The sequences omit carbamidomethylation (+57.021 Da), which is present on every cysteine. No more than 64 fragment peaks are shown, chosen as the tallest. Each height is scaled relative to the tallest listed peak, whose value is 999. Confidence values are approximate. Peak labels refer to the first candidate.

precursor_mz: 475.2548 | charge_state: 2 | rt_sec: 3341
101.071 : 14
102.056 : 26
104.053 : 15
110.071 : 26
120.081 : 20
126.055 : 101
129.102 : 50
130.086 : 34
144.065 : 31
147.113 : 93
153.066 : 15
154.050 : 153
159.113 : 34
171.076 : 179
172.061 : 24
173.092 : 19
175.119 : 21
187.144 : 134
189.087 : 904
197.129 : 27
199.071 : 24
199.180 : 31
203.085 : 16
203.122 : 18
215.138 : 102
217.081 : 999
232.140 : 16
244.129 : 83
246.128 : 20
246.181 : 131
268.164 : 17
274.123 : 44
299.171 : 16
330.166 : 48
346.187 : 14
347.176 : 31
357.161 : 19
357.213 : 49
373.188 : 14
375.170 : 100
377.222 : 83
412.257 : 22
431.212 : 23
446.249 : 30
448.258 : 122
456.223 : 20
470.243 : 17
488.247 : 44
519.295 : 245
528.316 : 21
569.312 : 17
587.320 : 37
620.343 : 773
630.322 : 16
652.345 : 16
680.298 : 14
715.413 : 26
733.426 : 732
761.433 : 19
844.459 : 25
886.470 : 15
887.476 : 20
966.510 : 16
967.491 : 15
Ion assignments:
- 102.06: Imm-E
- 104.05: Imm-M
- 129.10: y1-H2O+
- 130.09: y1-NH3+
- 147.11: y1+
- 173.09: internal TA
- 187.14: internal IT-CO
- 189.09: a2+
- 197.13: internal IT-H2O
- 199.07: b2-H2O+
- 203.09: internal AM
- 215.14: internal IT
- 217.08: b2+
- 244.13: internal TAA
- 246.18: y2+
- 274.12: internal AAM
- 330.17: b3+
- 357.21: internal ITAA
- 373.19: internal AAMV
- 375.17: internal TAAM
- 377.22: y3+
- 431.21: b4+
- 448.26: y4+
- 519.30: y5+
- 620.34: y6+
- 715.41: y7-H2O+
- 733.43: y7+
- 844.46: y8-H2O+
Peptide call: SEITAAMVK (near certain)
Formula: C40H72N10O14S; Mass error: +0.0 ppm; Bond coverage: 7 of 8; Neutral mass: 948.495 Da; Residues whose order the peaks leave open: S1-E2

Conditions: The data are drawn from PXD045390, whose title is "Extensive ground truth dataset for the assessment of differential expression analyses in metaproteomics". Peptides were generated by digestion with trypsin. The measurements used Orbitrap Exploris 480 as the mass spectrometer and HCD for fragmentation.